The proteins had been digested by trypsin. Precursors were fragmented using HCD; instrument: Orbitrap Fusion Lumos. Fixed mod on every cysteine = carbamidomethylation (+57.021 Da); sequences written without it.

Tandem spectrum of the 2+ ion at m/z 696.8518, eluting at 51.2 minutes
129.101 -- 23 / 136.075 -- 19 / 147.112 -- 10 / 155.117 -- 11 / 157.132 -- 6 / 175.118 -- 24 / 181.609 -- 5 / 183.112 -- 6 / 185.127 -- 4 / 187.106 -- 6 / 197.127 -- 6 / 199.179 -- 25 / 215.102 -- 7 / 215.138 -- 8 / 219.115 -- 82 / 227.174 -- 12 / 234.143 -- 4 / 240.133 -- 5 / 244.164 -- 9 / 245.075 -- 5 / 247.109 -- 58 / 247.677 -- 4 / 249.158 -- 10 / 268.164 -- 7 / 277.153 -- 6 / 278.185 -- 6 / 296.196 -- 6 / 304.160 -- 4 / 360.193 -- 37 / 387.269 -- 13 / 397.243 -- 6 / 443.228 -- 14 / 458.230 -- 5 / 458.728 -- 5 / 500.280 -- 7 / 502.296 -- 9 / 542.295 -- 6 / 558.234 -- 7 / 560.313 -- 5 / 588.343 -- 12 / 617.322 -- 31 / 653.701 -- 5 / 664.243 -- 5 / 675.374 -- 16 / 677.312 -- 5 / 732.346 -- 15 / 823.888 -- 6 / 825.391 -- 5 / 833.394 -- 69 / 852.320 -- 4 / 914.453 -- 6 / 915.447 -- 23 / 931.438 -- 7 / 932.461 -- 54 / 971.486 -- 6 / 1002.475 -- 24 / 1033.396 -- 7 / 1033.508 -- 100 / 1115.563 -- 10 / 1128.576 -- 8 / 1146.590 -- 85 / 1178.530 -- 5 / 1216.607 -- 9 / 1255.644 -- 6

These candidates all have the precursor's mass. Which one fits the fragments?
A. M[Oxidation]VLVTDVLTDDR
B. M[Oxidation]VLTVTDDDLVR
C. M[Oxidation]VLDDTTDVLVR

Which one? B, M[Oxidation]VLTVTDDDLVR. Matched b and y ions stand at 7 for A, 12 for B and 6 for C.

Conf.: almost certain, 99%
Ions assigned:
* 175.118 = y1 +R
* 387.269 = y3 +LV
* 502.296 = y4 +D
* 617.322 = y5 +D
* 732.346 = y6 +D
* 833.394 = y7 +T
* 932.461 = y8 +V
* 1033.508 = y9 +T
* 1146.590 = y10 +L
* 247.109 = b2 +M[Oxidation]V
* 360.193 = b3 +L
* 560.313 = b5 +TV
* 914.453 = y8-H2O
* 1128.576 = y10-H2O
* 183.112 = b2-CH4SO
* 296.196 = b3-CH4SO
* 397.243 = b4-CH4SO
* 443.228 = b4-H2O
* 542.295 = b5-H2O
* 219.115 = a2
* 197.127 = internal LT-H2O
* 215.138 = internal LT